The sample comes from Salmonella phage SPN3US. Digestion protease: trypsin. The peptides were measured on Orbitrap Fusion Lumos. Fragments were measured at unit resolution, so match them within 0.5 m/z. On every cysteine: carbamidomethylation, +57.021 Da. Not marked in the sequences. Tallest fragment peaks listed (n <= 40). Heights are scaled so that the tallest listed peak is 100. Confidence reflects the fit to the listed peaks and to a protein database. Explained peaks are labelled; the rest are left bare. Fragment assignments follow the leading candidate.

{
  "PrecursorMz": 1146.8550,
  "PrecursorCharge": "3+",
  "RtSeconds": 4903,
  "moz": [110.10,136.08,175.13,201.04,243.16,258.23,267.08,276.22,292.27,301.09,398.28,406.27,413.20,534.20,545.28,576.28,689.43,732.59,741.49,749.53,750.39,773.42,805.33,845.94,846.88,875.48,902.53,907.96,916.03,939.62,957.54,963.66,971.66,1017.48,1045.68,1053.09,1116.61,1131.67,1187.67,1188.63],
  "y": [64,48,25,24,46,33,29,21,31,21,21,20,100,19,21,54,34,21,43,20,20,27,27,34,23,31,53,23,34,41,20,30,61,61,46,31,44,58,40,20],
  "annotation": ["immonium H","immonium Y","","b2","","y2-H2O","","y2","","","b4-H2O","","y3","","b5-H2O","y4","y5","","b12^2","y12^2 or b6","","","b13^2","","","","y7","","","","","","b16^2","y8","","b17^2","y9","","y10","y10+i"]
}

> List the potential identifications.
AENTM[Oxidation]WHETLHDQFGQYFAVDNVLYHEK (0.99)